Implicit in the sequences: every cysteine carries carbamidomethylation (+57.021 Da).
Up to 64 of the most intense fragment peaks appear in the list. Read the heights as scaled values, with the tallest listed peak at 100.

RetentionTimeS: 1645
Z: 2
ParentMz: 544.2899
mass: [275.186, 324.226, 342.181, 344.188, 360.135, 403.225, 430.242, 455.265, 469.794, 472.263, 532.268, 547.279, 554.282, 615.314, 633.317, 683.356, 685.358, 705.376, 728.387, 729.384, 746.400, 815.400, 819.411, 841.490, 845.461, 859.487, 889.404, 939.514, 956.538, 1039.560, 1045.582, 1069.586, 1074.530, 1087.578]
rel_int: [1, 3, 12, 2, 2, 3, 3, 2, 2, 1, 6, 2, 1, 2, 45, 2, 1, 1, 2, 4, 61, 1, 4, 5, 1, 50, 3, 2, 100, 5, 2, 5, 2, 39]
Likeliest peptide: MPLLTEEVR
How sure: confident, 99%
Also possible: none
Molecular formula: C47H82N12O15S
Precursor mass error: -8.3 ppm
Bonds covered: 6 of 8
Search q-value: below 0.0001
From protein: ArsA/GET3 Anion-transporting ATPase-like domain-containing protein (PDIGIT_LOCUS3847, A0A9W4XS58)
Observed mass: 1086.565 Da
Stretches of unproven order: E7-R9
Peak labels: 403.225 -> y(3); 532.268 -> y(4); 633.317 -> y(5); 746.400 -> y(6); 859.487 -> y(7); 430.242 -> y(7)++; 956.538 -> y(8); 342.181 -> b(3); 455.265 -> b(4); 685.358 -> b(6); 615.314 -> y(5)-H2O; 728.387 -> y(6)-H2O; 729.384 -> y(6)-NH3; 841.490 -> y(7)-H2O; 939.514 -> y(8)-NH3; 1087.578 -> prec; 324.226 -> internal PLL; 360.135 -> internal TEE; 683.356 -> internal PLLTEE

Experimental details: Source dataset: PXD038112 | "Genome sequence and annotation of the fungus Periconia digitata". The sample derives from Periconia digitata. Proteomic data were generated to support genome annotation of the fungus Periconia digitata, grown in several liquid media. Mycelium proteins were extracted sequentially with different buffers and analysed by LC-MS/MS. enzyme=trypsin. Mass spectrometer: timsTOF Pro.